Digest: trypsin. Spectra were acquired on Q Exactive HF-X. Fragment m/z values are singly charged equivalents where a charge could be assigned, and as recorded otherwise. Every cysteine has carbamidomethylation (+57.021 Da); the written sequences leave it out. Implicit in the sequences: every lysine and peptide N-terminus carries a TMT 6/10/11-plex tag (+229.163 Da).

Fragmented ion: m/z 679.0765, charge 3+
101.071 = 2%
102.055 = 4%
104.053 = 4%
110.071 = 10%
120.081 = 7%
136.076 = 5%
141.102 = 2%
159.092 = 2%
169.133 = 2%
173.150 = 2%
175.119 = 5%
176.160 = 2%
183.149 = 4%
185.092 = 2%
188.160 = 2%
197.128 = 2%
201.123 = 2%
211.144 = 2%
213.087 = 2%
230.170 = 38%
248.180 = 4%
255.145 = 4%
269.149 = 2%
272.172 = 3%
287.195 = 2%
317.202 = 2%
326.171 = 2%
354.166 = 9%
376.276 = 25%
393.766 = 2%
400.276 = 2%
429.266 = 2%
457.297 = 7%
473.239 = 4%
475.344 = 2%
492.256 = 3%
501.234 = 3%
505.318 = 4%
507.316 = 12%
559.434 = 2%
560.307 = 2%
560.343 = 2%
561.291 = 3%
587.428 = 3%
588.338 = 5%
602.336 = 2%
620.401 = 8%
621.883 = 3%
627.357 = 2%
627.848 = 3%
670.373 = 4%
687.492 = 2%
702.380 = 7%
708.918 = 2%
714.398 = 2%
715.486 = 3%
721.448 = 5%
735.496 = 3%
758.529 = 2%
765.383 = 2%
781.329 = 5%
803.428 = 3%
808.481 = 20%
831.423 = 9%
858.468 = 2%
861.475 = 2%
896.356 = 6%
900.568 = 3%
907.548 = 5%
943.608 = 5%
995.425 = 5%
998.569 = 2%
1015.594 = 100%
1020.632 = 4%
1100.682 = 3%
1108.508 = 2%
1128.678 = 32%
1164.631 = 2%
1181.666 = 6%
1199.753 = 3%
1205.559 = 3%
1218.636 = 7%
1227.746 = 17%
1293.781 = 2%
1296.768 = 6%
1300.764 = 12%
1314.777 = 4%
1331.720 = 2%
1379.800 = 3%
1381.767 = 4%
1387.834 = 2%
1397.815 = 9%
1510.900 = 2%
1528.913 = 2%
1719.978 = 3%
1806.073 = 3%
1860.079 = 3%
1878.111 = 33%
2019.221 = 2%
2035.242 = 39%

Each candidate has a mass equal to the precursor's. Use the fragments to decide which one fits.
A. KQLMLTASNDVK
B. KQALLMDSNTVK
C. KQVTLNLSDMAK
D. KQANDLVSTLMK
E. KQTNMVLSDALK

Candidate D, KQANDLVSTLMK. Matches (b and y ions) = 4 for A, 5 for B, 3 for C, 16 for D and 3 for E.

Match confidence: 99%
Identified fragments: {"1015.594": "b5", "230.170": "whole tag", "1128.678": "b6", "376.276": "y1", "808.481": "y5", "1227.746": "b7", "507.316": "y2", "1397.815": "b9-H2O", "620.401": "y3", "1296.768": "b8-H2O", "721.448": "y4", "907.548": "y6", "1020.632": "y7", "1314.777": "b8", "104.053": "imm M", "1100.682": "a6", "900.568": "b4", "715.486": "b2", "587.428": "b1", "1199.753": "a7", "559.434": "a1", "758.529": "a3", "998.569": "b5-NH3", "687.492": "a2", "101.071": "imm Q", "393.766": "b3 2+", "1510.900": "b10-H2O", "1528.913": "b10"}